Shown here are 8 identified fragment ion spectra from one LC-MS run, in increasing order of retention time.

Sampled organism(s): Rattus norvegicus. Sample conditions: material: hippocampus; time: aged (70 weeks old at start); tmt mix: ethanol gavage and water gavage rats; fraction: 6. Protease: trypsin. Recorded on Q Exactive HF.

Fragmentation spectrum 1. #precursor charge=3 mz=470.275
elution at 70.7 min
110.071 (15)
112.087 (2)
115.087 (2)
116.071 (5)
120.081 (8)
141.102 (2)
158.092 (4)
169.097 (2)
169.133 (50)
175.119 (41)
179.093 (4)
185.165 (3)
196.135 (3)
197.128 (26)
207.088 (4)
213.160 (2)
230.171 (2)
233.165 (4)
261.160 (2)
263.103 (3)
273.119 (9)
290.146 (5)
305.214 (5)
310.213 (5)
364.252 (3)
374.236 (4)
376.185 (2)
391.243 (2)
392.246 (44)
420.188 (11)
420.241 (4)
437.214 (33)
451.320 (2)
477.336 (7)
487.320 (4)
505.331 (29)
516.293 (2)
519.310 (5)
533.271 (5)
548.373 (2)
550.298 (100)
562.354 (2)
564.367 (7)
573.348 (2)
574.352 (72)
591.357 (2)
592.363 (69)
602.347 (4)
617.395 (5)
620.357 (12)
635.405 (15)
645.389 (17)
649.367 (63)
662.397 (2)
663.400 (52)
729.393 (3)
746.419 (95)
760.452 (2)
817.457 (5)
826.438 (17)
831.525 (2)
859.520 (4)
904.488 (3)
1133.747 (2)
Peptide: (tmtpro)-SISAPVIFDR
Est. probability: 0.99
Competing matches: none in contention
Molecular formula: C58[13C]7H106N14[15N]2O18; Calculated mass: 1407.8047 Da
Fragment matches:
112.087	R-NH3 immonium
120.081	F immonium
141.102	internal AP-CO
158.092	y1-NH3
169.097	internal AP
169.133	internal PV-CO
175.119	y1
185.165	internal VI-CO
197.128	internal PV
213.160	internal VI
233.165	internal IF-CO
261.160	internal IF
263.103	internal FD
273.119	y2-NH3
290.146	y2
305.214	tag ion
310.213	internal PVI
364.252	a1
376.185	internal IFD
392.246	b1
420.188	y3-NH3
437.214	y3
477.336	a2
487.320	b2-H2O
505.331	b2
533.271	y4-NH3
550.298	y4
564.367	a3
574.352	b3-H2O
592.363	b3
635.405	a4
645.389	b4-H2O
649.367	y5
663.400	b4
729.393	y6-NH3
746.419	y6
760.452	b5
817.457	y7
831.525	a6
859.520	b6
904.488	y8

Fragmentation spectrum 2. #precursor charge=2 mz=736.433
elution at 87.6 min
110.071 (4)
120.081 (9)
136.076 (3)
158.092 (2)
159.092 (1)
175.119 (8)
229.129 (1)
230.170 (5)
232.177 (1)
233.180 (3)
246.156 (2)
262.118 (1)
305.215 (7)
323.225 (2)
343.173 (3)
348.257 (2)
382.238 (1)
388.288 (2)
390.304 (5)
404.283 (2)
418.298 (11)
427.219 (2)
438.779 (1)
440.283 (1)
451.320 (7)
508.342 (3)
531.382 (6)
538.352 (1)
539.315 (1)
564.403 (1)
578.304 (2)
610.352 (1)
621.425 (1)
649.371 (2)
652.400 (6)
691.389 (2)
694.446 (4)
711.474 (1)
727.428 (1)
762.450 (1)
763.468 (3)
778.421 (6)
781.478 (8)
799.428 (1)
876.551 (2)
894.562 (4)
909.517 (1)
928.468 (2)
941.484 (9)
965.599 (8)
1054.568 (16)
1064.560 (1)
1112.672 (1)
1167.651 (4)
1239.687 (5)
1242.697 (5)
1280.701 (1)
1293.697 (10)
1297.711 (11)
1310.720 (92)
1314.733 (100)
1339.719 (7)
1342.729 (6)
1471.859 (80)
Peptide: (tmtpro)-LLYSLAFNAR
Est. probability: 0.99
Competing matches: none in contention
Molecular formula: C63[13C]7H111N15[15N]2O17; Calculated mass: 1470.8519 Da
Fragment matches:
120.081	F immonium
136.076	Y immonium
158.092	y1-NH3
175.119	y1
229.129	y2-NH3
246.156	y2
305.215	tag ion
343.173	y3-NH3
390.304	a1
418.298	b1
531.382	b2
578.304	y5
691.389	y6
694.446	b3
727.428	p-H2O 2+
763.468	b4-H2O
778.421	y7
781.478	b4
876.551	b5-H2O
894.562	b5
941.484	y8
965.599	b6
1054.568	y9
1112.672	b7
1471.859	p

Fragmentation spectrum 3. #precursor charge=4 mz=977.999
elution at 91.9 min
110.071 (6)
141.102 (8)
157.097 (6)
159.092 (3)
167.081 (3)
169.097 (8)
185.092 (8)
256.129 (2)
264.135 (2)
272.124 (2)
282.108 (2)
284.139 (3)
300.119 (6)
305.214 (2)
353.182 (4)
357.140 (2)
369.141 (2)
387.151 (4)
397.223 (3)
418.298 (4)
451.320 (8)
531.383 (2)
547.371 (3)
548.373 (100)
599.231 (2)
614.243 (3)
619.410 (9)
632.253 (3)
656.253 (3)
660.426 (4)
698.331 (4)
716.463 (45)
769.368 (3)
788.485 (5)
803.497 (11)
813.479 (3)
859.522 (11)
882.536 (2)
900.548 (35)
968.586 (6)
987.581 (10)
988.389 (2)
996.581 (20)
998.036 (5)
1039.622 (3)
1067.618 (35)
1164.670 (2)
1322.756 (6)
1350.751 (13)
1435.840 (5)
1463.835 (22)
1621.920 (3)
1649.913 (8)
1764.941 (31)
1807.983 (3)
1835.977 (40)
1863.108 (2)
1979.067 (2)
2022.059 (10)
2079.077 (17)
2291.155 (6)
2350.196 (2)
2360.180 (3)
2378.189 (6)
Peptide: (tmtpro)-LLEQAHAPWLWDAWGPDSPSDSSASPSPAPK(tmtpro)
Est. probability: 0.99
Competing matches: none in contention
Molecular formula: C166[13C]14H264N40[15N]4O53; Calculated mass: 3907.9666 Da
Fragment matches:
110.071	H immonium
141.102	internal AP-CO
157.097	internal SP-CO
159.092	W immonium
167.081	internal SP-H2O
169.097	internal AP
185.092	internal SP
256.129	internal ASP
272.124	internal SPS
282.108	internal PDS-H2O
284.139	internal PW
300.119	internal PDS
305.214	tag ion
353.182	internal PSPA
357.140	internal GPDS
387.151	internal DSPS
397.223	internal PWL
418.298	b1
451.320	y1
531.383	b2
548.373	y2
599.231	internal PDSPSD
619.410	y3
660.426	b3
698.331	internal PWLWD
716.463	y4
769.368	internal PWLWDA
788.485	b4
803.497	y5
859.522	b5
882.536	y6-H2O
900.548	y6
968.586	a6
987.581	y7
996.581	b6
1039.622	a7
1067.618	b7
1164.670	b8
1322.756	a9
1350.751	b9
1435.840	a10
1463.835	b10
1621.920	a11
1649.913	b11
1764.941	b12
1807.983	a13
1835.977	b13
2022.059	b14
2079.077	b15
2291.155	b17
2350.196	a18
2360.180	b18-H2O
2378.189	b18

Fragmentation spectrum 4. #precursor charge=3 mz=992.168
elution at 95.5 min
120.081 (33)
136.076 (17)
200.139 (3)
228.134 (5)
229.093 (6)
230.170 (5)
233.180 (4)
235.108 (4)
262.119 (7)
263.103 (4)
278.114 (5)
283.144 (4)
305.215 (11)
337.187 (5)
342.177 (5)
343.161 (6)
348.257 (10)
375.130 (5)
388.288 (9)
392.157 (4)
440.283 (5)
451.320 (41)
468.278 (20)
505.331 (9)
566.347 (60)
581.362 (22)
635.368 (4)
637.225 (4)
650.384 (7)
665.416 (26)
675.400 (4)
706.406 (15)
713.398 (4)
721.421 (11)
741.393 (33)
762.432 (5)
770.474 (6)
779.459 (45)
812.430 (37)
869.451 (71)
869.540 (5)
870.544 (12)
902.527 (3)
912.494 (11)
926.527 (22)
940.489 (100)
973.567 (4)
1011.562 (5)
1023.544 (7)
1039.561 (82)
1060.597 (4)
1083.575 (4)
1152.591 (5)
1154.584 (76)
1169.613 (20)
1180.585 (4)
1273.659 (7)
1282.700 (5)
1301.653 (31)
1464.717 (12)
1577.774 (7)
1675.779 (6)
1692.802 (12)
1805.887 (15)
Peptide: (tmtpro)-YLC(cam)AGAVDFYNNLENFNVDK(tmtpro)
Est. probability: 0.99
Competing matches: none in contention
Molecular formula: C122[13C]14H202N28[15N]4O40S; Calculated mass: 2973.4828 Da
Fragment matches:
120.081	F immonium
136.076	Y immonium
200.139	internal NL-CO
228.134	internal NL
229.093	internal NN
235.108	internal DF-CO
262.119	internal NF
263.103	internal DF
278.114	internal YN
305.215	tag ion
342.177	internal NNL
343.161	internal GAVD
392.157	internal YNN
440.283	a1
451.320	y1
468.278	b1
566.347	y2
581.362	b2
665.416	y3
713.398	a3
741.393	b3
762.432	y4-NH3
779.459	y4
812.430	b4
869.451	b5
912.494	a6
926.527	y5
940.489	b6
1011.562	a7
1023.544	y6-NH3
1039.561	b7
1152.591	y7-NH3
1154.584	b8
1169.613	y7
1273.659	a9
1282.700	y8
1301.653	b9
1464.717	b10
1675.779	b12-NH3
1692.802	b12
1805.887	b13

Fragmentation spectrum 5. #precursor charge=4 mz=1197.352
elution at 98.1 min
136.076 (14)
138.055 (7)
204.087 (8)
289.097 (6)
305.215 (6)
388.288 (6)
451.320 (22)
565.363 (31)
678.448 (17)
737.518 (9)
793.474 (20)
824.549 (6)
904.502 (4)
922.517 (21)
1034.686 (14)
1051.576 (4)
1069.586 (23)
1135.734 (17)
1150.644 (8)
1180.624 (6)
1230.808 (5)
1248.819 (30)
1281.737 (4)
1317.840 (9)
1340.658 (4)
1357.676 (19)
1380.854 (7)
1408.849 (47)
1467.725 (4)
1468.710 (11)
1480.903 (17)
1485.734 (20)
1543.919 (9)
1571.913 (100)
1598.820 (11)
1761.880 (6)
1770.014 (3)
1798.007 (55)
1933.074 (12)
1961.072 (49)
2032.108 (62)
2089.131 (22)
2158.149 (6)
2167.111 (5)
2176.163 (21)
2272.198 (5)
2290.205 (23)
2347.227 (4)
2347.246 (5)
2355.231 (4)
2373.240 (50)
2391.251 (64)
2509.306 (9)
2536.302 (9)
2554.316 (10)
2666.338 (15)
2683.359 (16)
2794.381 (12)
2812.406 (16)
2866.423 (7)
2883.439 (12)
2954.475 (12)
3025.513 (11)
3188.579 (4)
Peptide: (tmtpro)-K(tmtpro)SPLTIC(cam)YPEYAGSNTYEEAAAYIQC(cam)QFEDLNK(tmtpro)
Est. probability: 0.99
Competing matches: none in contention
Molecular formula: C195[13C]21H328N44[15N]6O67S2; Calculated mass: 4785.3764 Da
Fragment matches:
136.076	Y immonium
289.097	internal QC(cam)
305.215	tag ion
451.320	y1
565.363	y2
678.448	y3
737.518	b1
793.474	y4
824.549	b2
904.502	y5-H2O
922.517	y5
1034.686	b4
1051.576	y6-H2O
1069.586	y6
1135.734	b5
1180.624	y7-NH3
1230.808	b6-H2O
1248.819	b6
1340.658	y8-NH3
1357.676	y8
1380.854	a7
1408.849	b7
1467.725	y9-H2O
1468.710	y9-NH3
1485.734	y9
1543.919	a8
1571.913	b8
1598.820	y10
1761.880	y11
1770.014	a10
1798.007	b10
1933.074	a11
1961.072	b11
2032.108	b12
2089.131	b13
2158.149	b14-H2O
2176.163	b14
2272.198	b15-H2O
2290.205	b15
2373.240	b16-H2O
2391.251	b16
2536.302	b17-H2O
2554.316	b17
2666.338	b18-NH3
2683.359	b18
2794.381	b19-H2O
2812.406	b19
2866.423	b20-NH3
2883.439	b20
2954.475	b21
3025.513	b22
3188.579	b23

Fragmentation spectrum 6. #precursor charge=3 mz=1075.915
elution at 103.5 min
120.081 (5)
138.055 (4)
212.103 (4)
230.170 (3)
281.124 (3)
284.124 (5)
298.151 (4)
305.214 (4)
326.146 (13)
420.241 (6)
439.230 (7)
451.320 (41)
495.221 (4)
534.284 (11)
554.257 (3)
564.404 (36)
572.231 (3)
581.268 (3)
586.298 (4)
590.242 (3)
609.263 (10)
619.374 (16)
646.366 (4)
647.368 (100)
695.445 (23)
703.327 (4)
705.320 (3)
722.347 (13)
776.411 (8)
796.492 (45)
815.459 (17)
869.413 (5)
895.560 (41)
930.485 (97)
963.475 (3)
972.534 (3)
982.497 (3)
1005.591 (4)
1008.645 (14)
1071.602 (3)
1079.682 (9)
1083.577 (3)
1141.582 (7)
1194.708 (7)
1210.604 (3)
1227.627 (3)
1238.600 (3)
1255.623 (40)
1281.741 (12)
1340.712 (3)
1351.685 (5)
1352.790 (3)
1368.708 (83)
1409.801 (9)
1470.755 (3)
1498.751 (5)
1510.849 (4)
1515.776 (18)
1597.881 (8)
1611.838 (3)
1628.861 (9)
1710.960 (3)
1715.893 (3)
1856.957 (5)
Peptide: (tmtpro)-DGGIPADPNNIFLSTGASDAIVTMLK(tmtpro)
Est. probability: 0.99
Competing matches: none in contention
Molecular formula: C130[13C]14H235N31[15N]4O45S; Calculated mass: 3224.7248 Da
Fragment matches:
120.081	F immonium
212.103	internal PN
284.124	internal PAD
305.214	tag ion
326.146	internal PNN
420.241	b1
439.230	internal PNNI
451.320	y1
495.221	internal PADPN
534.284	b3
564.404	y2
586.298	internal PNNIF
609.263	internal PADPNN
619.374	a4
647.368	b4
695.445	y3
796.492	y4
815.459	b6
895.560	y5
930.485	b7
1008.645	y6
1079.682	y7
1141.582	b9
1194.708	y8
1227.627	a10
1238.600	b10-NH3
1255.623	b10
1281.741	y9
1340.712	a11
1351.685	b11-NH3
1352.790	y10
1368.708	b11
1409.801	y11
1498.751	b12-NH3
1510.849	y12
1515.776	b12
1597.881	y13
1611.838	b13-NH3
1628.861	b13
1710.960	y14
1715.893	b14

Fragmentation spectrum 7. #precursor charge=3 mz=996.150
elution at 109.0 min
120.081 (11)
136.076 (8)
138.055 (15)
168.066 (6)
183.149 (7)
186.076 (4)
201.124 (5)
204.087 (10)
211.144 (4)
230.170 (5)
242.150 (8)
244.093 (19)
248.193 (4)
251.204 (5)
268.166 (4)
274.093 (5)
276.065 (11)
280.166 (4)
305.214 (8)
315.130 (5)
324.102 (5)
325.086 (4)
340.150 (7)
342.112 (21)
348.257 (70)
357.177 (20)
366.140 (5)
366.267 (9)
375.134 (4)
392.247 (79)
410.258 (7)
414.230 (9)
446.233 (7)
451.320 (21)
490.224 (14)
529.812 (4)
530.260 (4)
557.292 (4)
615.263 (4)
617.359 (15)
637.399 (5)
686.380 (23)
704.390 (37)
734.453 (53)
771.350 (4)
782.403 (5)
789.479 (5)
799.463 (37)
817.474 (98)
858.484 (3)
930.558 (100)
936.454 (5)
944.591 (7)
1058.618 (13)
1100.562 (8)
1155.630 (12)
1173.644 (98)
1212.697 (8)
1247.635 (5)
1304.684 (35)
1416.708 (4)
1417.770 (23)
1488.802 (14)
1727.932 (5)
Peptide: (tmtpro)-SPQSLLQDMLATVGVLEENEADC(cam)Y
Est. probability: 0.90
Competing matches: none in contention
Molecular formula: C121[13C]7H205N29[15N]2O46S2; Calculated mass: 2985.4272 Da
Fragment matches:
136.076	Y immonium
201.124	internal SL
242.150	internal LQ
244.093	internal QD
276.065	internal DC(cam)
305.214	tag ion
315.130	internal NEA
324.102	y2-H2O
342.112	y2
357.177	internal LQD
375.134	internal QDM
392.247	b1
617.359	b3
686.380	b4-H2O
704.390	b4
789.479	a5
799.463	b5-H2O
817.474	b5
930.558	b6
1058.618	b7
1155.630	b8-H2O
1173.644	b8
1304.684	b9
1417.770	b10
1488.802	b11
1727.932	b14-H2O

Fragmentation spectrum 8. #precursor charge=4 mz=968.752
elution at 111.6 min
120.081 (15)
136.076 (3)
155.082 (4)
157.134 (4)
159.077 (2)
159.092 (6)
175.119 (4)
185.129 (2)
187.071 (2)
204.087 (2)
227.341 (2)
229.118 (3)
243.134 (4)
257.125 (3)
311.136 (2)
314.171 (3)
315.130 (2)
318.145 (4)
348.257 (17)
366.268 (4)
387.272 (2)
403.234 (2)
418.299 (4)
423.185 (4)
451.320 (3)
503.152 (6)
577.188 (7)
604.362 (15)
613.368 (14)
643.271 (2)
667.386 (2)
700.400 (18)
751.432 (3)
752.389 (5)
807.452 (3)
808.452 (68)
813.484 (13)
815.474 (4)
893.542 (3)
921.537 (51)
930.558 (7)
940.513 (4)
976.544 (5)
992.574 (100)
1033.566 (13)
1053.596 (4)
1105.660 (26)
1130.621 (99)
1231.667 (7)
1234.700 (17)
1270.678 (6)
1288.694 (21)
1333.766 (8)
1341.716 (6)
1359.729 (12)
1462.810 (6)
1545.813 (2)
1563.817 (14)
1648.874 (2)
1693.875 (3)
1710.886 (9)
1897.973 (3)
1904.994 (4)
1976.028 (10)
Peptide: (tmtpro)-LADFGLAIEVEGEQQAWFGFAGTPGYLSPEVLR
Est. probability: 0.99
Competing matches: none in contention
Molecular formula: C174[13C]7H268N40[15N]2O52; Calculated mass: 3870.9793 Da
Fragment matches:
120.081	F immonium
136.076	Y immonium
155.082	internal PG
157.134	internal LA-CO
159.077	internal GT
159.092	W immonium
175.119	y1
185.129	internal LA
187.071	internal AD
229.118	internal EV
243.134	internal IE
257.125	internal QQ
314.171	internal AIE
315.130	internal GEQ
318.145	internal PGY
387.272	y3
418.299	b1
604.362	b3
613.368	y5
700.400	y6
751.432	b4
808.452	b5
813.484	y7
893.542	a6
921.537	b6
976.544	y8
992.574	b7
1033.566	y9
1105.660	b8
1130.621	y10
1231.667	y11
1234.700	b9
1270.678	y12-H2O
1288.694	y12
1333.766	b10
1341.716	y13-H2O
1359.729	y13
1462.810	b11
1545.813	y15-H2O
1563.817	y15
1648.874	b13
1710.886	y16
1904.994	b15
1976.028	b16